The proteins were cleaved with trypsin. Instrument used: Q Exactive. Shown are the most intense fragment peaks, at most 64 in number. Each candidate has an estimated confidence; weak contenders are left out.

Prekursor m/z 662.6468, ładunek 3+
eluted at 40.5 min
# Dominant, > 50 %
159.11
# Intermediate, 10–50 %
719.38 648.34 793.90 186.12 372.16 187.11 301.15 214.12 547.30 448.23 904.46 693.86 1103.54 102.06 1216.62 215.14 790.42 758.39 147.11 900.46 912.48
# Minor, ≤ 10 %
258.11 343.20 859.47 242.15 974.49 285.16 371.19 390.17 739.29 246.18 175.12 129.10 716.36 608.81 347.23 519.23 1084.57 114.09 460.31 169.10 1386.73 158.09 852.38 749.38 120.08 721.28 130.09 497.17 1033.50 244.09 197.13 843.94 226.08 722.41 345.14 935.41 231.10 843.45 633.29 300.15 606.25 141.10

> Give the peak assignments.
175.12: y1; 448.23: y3; 547.30: y4; 648.34: y5; 719.38: y6; 790.42: y7; 904.46: y8; 1033.50: y9; 390.17: b3; 739.29: b6; 852.38: b7; 158.09: y1-NH3; 372.16: b3-H2O; 519.23: b4-H2O; 606.25: b5-H2O; 721.28: b6-H2O; 935.41: b8-H2O; 102.06: a1; 215.14: a2; 343.20: int. AATV; 345.14: int. TEN; 497.17: int. M(+15.99)FSD; 120.08: imm F

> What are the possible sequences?
EIM(+15.99)FSDITENAATVSWR
Certainty: 99%
Likely also present: SVNVAEGLIEDHFDITVK (3+, m/z 662.68): 147.11: y1; 187.11: b2; 246.18: y2; 301.15: b3; 347.23: y3; 460.31: y4; 722.41: y6; 859.47: y7; 974.49: y8; 1103.54: y9; 1216.62: y10; 1386.73: y12